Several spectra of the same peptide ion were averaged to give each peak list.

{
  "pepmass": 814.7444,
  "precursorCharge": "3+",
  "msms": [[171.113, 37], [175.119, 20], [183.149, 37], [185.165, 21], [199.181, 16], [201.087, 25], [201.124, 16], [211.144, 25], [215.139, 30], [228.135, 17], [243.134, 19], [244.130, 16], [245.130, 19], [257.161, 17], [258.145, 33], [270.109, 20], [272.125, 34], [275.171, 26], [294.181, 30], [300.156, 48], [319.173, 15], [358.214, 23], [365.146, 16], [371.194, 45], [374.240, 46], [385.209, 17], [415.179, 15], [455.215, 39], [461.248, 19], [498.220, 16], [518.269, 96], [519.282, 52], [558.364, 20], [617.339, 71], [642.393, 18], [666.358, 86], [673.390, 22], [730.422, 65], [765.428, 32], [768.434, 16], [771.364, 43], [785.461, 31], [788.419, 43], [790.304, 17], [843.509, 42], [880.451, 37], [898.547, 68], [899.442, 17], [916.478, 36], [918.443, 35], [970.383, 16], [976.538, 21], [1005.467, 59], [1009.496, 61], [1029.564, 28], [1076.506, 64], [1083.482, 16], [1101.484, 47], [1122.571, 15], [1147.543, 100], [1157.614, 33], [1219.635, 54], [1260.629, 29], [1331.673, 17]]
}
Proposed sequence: GN(deam)GYYYAPTLLAGALQDDAIVQK [high]
Chemical formula: C111H168N26O36 | Protein's organism: Escherichia coli | Order not shown by the fragments: G1-A7, P8-L10, L11-A12, G13-A14, A19-I20, Q22-K23
Marked peaks: 257.161: y2-18, 258.145: y2-17, 275.171: y2, 300.156: internal DAI, 374.240: y3, 415.179: internal DDAI, 558.364: y5, 673.390: y6, 788.419: y7, 790.304: b7, 899.442: y8-17, 916.478: y8, 970.383: b9-18, 1029.564: y9, 1083.482: b10-18, 1101.484: b10, 1157.614: y11

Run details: Biological source: Escherichia coli. Ions fragmented via HCD.